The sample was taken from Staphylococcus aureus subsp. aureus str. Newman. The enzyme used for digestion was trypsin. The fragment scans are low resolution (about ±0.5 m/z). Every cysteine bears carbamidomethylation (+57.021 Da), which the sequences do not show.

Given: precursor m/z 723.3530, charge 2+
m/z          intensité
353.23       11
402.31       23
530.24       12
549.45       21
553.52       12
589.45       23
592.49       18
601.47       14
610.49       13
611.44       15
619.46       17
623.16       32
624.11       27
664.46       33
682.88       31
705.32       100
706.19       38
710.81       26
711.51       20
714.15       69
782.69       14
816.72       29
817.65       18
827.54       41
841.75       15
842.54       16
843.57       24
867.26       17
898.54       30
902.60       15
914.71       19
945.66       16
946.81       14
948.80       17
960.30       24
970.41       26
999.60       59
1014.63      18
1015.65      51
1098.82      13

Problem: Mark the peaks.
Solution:
y4: 402.31
y5 +F: 549.45
y6 +D: 664.46
y7 +Y: 827.54
y8 +A: 898.54
y9 +T: 999.60
b6: 619.46
b6-H2O: 601.47
prec-H2O^2+: 714.15

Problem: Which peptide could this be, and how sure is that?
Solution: ISM[Oxidation]VTAYDFPSAK (prob. 99%)

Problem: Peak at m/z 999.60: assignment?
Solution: Peak m/z 999.60 -> y9: the last 9 residues (TAYDFPSAK), charge 1+.

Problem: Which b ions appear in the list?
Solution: b6.

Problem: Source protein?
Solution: 3-methyl-2-oxobutanoate hydroxymethyltransferase (panB, A6QK86), residues 17 to 29.